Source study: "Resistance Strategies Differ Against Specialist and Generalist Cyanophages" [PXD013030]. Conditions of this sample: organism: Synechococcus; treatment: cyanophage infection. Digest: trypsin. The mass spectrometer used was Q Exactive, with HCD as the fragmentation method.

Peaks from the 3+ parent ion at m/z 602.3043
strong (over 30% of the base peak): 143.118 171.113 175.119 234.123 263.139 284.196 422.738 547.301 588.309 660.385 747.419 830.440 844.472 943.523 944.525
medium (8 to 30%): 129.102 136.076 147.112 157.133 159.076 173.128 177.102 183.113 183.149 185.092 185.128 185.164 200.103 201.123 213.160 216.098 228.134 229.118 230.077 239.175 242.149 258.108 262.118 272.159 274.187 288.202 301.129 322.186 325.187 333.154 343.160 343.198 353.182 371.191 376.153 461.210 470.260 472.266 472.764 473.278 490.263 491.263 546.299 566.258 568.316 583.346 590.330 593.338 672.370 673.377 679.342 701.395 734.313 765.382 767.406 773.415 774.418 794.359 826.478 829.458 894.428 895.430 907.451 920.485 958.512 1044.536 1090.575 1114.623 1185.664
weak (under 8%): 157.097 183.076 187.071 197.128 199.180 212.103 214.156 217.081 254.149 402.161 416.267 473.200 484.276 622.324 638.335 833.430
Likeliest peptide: (+57.02)-GFAQGTDLNPSLMQIR (likely)
Ions assigned: 175.119 [y1], 234.123 [a2], 262.118 [b2], 288.202 [y2], 322.186 [y5-NH3(2+)], 325.187 [int. LNP], 333.154 [b3], 343.160 [int. DLN], 402.161 [int. QGTD], 416.267 [y3], 422.738 [y7(2+)], 461.210 [b4], 547.301 [y4], 660.385 [y5], 734.313 [b7], 747.419 [y6], 844.472 [y7], 958.512 [y8]